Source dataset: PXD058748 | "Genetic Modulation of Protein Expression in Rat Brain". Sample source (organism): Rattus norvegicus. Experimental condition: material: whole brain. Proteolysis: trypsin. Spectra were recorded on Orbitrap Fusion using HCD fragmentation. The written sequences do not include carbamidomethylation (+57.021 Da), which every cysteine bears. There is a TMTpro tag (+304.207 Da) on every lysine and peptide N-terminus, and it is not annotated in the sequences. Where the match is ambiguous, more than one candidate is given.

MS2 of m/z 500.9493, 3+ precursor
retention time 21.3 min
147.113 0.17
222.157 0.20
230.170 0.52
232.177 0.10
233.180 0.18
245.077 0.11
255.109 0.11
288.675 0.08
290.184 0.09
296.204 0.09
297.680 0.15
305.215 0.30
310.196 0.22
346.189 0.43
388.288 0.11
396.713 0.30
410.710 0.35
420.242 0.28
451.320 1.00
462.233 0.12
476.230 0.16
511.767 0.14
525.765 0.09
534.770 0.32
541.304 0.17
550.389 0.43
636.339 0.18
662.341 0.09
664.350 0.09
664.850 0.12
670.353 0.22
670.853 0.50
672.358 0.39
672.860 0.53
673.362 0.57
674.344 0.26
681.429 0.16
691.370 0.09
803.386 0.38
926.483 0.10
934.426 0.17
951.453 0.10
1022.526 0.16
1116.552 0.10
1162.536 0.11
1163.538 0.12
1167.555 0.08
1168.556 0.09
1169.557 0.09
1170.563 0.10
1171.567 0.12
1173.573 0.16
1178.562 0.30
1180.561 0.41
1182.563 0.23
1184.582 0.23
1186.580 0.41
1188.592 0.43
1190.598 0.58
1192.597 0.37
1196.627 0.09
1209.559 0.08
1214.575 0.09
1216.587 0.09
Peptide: DRDEMVK
Confidence: 99%
Modified residues: only the fixed ones | Intensity explained: 34% | Bond coverage: 6 of 6 | Protein: Plasma membrane calcium-transporting ATPase 2 (Atp2b2, P11506) | Position in protein: 652-658 | Organism: Rattus norvegicus | Neutral mass: 1499.826 Da
Fragment annotation: y1 at 451.320 | b3-H2O at 673.362 | y2 at 550.389 | b3^2+ at 346.189 | b4-NH3 at 803.386 | b4^2+ at 410.710 | whole tag at 305.215 | b1 at 420.242 | b3-NH3 at 674.344 | y6^2+ at 541.304 | b5-NH3 at 934.426 | b5^2+ at 476.230 | y3 at 681.429 | b5 at 951.453 | b6^2+ at 525.765 | b3 at 691.370 | b2^2+ at 288.675